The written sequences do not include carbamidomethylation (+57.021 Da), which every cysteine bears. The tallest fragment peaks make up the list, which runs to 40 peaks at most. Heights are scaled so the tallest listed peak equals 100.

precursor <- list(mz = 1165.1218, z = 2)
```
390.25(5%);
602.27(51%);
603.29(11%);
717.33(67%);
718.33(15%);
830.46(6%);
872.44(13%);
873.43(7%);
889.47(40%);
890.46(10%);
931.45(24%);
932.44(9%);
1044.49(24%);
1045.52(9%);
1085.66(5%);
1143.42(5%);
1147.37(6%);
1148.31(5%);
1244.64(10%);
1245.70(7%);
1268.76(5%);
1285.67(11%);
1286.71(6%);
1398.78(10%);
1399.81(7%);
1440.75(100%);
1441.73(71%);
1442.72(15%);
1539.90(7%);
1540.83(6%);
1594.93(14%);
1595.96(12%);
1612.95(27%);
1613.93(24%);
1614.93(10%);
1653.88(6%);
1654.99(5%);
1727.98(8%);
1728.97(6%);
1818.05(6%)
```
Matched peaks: {"y3+": 390.25, "y5+": 602.27, "y5+ iso1": 603.29, "y6+": 717.33, "y6+ iso1": 718.33, "y7+": 830.46, "b8-NH3+": 872.44, "b8-NH3+ iso1": 873.43, "b8+": 889.47, "b8+ iso1": 890.46, "y8+": 931.45, "y8+ iso1": 932.44, "y9+": 1044.49, "y9+ iso1": 1045.52, "b10+": 1085.66, "y11+": 1244.64, "y11+ iso1": 1245.70, "b12-NH3+": 1268.76, "b12+": 1285.67, "b12+ iso1": 1286.71, "b13+": 1398.78, "b13+ iso1": 1399.81, "y13+": 1440.75, "y13+ iso1": 1441.73, "y14+": 1539.90, "y14+ iso1": 1540.83, "b15-H2O+": 1594.93, "b15-H2O+ iso1": 1595.96, "b15+": 1612.95, "b15+ iso1": 1613.93, "y15+": 1653.88, "y15+ iso1": 1654.99, "b16+": 1727.98, "b16+ iso1": 1728.97}
Best match: ALSQLYNVPVTVLTIDPDQSR [0.99]
Modified residues: none; Molecular formula: C103H169N27O34; Theoretical neutral mass: 2328.2325 Da; Mass error: -1.5 ppm; Matched intensity: 93%; Precursor neutral mass: 2328.229 Da

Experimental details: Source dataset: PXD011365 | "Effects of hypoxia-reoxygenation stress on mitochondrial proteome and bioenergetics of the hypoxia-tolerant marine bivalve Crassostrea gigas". Derived from Magallana gigas. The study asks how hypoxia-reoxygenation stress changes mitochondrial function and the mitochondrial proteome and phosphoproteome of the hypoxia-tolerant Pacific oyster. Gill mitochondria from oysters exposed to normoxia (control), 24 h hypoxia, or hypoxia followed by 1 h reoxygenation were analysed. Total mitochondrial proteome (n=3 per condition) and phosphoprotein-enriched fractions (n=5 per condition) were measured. Protein digestion was performed with trypsin. Fragment masses are of low resolution, good to about 0.5 m/z.